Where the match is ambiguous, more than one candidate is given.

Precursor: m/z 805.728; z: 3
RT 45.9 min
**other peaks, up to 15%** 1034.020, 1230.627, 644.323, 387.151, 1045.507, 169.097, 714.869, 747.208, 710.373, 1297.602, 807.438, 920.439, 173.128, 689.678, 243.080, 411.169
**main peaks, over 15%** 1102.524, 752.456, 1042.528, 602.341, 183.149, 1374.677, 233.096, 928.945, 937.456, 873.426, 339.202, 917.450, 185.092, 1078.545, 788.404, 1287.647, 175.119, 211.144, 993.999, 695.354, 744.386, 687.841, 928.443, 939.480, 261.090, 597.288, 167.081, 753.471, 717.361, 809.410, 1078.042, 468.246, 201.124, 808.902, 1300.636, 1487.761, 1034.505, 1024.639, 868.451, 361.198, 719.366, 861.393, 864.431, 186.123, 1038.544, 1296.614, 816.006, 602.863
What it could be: {"EMAPLQEELSGKGQEADQLWR": 0.99}
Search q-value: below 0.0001
Protein match: FYVE and coiled-coil domain-containing protein 1 (FYCO1, Q9BQS8)
Species: Homo sapiens
Residues the ladder does not order: E1-M2, Q18-L19
Peak identities: [(1102.524, "y9"), (1042.528, "y18²⁺"), (602.341, "y4"), (183.149, "internal PL-CO"), (1374.677, "y12"), (233.096, "a2"), (928.945, "y16-NH3²⁺"), (937.456, "y16²⁺"), (873.426, "y15²⁺"), (339.202, "internal PLQ"), (917.450, "y7"), (1078.545, "y19²⁺ isotope"), (788.404, "y6"), (1287.647, "y11"), (175.119, "y1"), (211.144, "internal PL"), (993.999, "y17²⁺"), (695.354, "y18³⁺"), (744.386, "y13²⁺"), (687.841, "y12²⁺"), (928.443, "y16-H2O²⁺"), (261.090, "b2"), (597.288, "internal PLQEE"), (717.361, "y5"), (809.410, "y14²⁺ isotope"), (1078.042, "y19²⁺"), (468.246, "internal PLQE"), (201.124, "internal LS"), (808.902, "y14²⁺"), (1487.761, "y13"), (361.198, "y2"), (864.431, "y15-H2O²⁺"), (186.123, "internal GK"), (1296.614, "b12-NH3"), (1034.020, "y18-NH3²⁺"), (1230.627, "y10"), (644.323, "y11²⁺"), (387.151, "internal QEE"), (1045.507, "y8"), (169.097, "internal AP"), (710.373, "internal PLQEEL"), (173.128, "internal LS-CO"), (243.080, "b2-H2O"), (411.169, "b4-H2O")]

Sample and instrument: The specimen is from Homo sapiens. Sample details: strain: HEK293T; material: cells; treatment: paclitaxel (mitotic arrest); time: mitosis; medium: DMEM with 10% fetal bovine serum; extract: anti-FLAG immunoprecipitation, in-gel digest. Protease used: trypsin. The measurements used Q Exactive HF as the mass spectrometer and HCD for fragmentation.